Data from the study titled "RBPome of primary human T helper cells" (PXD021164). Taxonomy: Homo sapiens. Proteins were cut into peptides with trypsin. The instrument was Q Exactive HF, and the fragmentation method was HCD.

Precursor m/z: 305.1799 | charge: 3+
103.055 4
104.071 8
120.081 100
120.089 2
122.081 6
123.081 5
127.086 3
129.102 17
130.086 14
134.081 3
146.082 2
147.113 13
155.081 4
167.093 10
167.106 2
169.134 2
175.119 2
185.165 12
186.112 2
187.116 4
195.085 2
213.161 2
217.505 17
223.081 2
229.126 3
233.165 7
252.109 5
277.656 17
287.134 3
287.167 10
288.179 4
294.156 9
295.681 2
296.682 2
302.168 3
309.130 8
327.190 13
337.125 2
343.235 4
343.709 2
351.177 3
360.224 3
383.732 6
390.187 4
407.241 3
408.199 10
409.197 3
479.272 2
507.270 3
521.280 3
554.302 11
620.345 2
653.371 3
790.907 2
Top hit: FLVH(cam)NVK (75%); else other (25%)
Precursor neutral mass: 912.518 Da
Assignments:
m/z 120.081: immonium F
m/z 277.656: b4++
m/z 129.102: y1-H2O
m/z 130.086: y1-NH3
m/z 147.113: y1
m/z 327.190: y5++
m/z 185.165: int. LV-CO
m/z 554.302: b4
m/z 408.199: int. VH(cam)N
m/z 294.156: int. VH(cam)
m/z 309.130: int. H(cam)N
m/z 233.165: a2
m/z 383.732: y6++
m/z 521.280: int. LVH(cam)N
m/z 653.371: y5
m/z 507.270: int. VH(cam)NV
m/z 407.241: int. LVH(cam)
m/z 360.224: b3
m/z 213.161: int. LV